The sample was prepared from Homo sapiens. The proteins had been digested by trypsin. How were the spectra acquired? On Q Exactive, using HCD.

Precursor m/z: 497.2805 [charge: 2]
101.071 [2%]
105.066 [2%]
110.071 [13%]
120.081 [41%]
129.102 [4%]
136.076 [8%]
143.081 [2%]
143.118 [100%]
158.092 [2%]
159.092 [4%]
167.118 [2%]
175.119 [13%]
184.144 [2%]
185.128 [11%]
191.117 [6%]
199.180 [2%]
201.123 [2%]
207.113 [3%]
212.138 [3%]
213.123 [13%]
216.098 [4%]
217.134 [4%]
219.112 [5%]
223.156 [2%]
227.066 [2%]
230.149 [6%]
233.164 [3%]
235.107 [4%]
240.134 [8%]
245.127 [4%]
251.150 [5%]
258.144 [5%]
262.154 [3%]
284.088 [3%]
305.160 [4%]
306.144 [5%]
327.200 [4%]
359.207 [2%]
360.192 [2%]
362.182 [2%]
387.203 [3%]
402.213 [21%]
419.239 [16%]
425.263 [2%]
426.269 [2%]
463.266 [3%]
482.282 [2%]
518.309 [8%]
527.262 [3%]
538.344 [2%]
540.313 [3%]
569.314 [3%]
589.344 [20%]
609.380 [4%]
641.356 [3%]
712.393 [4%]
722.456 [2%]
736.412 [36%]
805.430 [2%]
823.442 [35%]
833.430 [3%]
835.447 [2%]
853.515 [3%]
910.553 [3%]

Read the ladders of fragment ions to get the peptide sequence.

The precursor appears at m/z 497.2805 with charge 2+; its neutral mass is 992.546 Da.

With water plus a proton (19.018) as the starting point, the y ladder from the C-terminus reads:
y1 175.119: +156.101 = R
y3 419.239: +244.120 = a gap (could be F + P, or L/I + M, in either order)
y4 518.309: +99.070 = V
y5 589.344: +71.035 = A
y6 736.412: +147.068 = F
y7 823.442: +87.030 = S
Intact peptide (MH+) less the final y ion: 170.11 = L/I with the terminal +57.02

The steps fix (+57.02)-LSFAV[244.120]R, where a mass stands for residues that they leave open. Read L as L or I.

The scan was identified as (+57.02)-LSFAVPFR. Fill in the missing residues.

PF accounts for the 244.120 gap (calc. 244.121).
Calculated mass 992.544 Da; observed 992.546 Da.

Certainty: high
Fragment ions: 120.081 Imm-F; 143.118 a1; 158.092 y1-NH3; 175.119 y1; 191.117 internal FA-CO; 207.113 internal SF-CO; 217.134 internal PF-CO; 219.112 internal FA; 230.149 a2; 235.107 internal SF; 240.134 b2-H2O; 245.127 internal PF; 258.144 b2; 305.160 y2-NH3; 306.144 internal SFA; 387.203 b3-H2O; 402.213 y3-NH3; 419.239 y3; 518.309 y4; 589.344 y5; 736.412 y6; 805.430 y7-H2O; 823.442 y7